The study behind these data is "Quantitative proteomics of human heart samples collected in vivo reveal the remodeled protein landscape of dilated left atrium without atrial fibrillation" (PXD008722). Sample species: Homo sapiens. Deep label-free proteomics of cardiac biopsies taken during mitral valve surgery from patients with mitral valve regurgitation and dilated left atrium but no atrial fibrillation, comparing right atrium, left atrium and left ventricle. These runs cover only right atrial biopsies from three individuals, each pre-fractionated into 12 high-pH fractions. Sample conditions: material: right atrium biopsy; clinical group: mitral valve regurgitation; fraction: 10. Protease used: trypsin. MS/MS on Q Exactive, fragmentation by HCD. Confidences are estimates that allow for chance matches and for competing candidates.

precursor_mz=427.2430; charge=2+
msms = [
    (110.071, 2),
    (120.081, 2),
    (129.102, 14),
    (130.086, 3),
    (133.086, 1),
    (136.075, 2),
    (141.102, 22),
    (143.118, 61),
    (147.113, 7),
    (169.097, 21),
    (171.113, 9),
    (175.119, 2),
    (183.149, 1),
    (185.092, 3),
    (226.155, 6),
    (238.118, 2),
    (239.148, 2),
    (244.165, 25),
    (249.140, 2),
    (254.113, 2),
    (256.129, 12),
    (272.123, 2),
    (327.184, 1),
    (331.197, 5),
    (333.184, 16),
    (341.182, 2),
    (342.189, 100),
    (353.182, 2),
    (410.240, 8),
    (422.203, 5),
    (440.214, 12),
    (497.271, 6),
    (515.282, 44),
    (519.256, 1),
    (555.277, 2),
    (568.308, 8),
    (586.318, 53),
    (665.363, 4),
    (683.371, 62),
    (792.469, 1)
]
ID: GIPASPSPK
Estimated confidence: secure, 99%
Also possible: none
Mods: none
Chemical formula: C38H64N10O12
Calculated monoisotopic mass: 852.4705 Da
Backbone bonds with an ion: 6 of 8
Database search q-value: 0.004
Observed mass: 852.471 Da
Fragment annotation:
129.102 → y1-H2O+
130.086 → y1-NH3+
141.102 → int PA-CO
143.118 → a2+
147.113 → y1+
169.097 → int PA
171.113 → b2+
185.092 → int SP
226.155 → y2-H2O+
238.118 → int PAS-H2O
244.165 → y2+
249.140 → y5-H2O++
254.113 → int SPS-H2O
256.129 → int PAS
272.123 → int SPS
331.197 → y3+
333.184 → y7-H2O++
342.189 → y7++
353.182 → int PASP
410.240 → y4-H2O+
440.214 → int PASPS
497.271 → y5-H2O+
515.282 → y5+
568.308 → y6-H2O+
586.318 → y6+
665.363 → y7-H2O+
683.371 → y7+